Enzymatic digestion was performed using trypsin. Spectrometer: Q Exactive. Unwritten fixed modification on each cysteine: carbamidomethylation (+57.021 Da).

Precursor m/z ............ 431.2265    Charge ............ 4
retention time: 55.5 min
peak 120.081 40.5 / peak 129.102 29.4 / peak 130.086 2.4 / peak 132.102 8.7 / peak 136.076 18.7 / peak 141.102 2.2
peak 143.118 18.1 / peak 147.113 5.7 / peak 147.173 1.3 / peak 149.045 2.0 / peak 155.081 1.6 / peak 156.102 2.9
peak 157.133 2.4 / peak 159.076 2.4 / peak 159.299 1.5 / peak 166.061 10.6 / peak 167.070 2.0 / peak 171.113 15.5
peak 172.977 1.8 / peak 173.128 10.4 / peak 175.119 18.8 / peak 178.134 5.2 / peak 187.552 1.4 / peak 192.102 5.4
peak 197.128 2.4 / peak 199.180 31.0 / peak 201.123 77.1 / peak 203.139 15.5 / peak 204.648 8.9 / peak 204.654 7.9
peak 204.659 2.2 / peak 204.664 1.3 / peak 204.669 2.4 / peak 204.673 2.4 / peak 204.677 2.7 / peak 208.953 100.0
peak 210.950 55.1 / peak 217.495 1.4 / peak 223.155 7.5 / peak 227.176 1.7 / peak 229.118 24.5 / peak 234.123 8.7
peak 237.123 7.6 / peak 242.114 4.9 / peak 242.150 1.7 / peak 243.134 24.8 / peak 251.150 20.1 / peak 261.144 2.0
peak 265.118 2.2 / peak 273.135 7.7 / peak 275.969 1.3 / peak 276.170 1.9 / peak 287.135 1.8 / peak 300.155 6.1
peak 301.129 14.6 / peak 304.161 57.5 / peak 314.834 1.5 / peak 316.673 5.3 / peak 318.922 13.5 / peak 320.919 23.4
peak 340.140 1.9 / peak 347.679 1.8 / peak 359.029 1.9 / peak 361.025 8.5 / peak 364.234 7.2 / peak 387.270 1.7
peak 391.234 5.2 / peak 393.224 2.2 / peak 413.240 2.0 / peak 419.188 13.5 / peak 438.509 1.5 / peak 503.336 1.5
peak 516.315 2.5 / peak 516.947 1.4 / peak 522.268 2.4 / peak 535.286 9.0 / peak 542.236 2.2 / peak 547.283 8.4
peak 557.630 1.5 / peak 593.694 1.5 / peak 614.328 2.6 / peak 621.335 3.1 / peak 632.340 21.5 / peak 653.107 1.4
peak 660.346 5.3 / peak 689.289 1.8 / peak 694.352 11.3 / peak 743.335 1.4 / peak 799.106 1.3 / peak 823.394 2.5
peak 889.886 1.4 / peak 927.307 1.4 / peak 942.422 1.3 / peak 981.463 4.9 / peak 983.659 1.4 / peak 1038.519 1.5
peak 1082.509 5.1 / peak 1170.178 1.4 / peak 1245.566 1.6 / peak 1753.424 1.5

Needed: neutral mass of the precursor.
It comes to 1720.877 Da, via (m/z − 1.00728) × 4.

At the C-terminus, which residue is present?
Arginine, written R.

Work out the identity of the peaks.
* 175.119 = y1+
* 304.161 = y2+
* 419.188 = y3+
* 547.283 = y4+
* 694.352 = y5+
* 347.679 = y5++
* 823.394 = y6+
* 981.463 = y8+
* 1082.509 = y9+
* 1245.566 = y10+
* 227.176 = b2+
* 287.135 = y2-NH3+
* 199.180 = a2+
* 364.234 = int(LLH)
* 120.081 = Imm-F
* 136.076 = Imm-Y

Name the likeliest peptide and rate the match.
LLLHYTGTEFKDER
ID confidence: firm, 99%

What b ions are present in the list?
b2.

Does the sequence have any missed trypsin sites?
The number of missed sites is 1: after K11.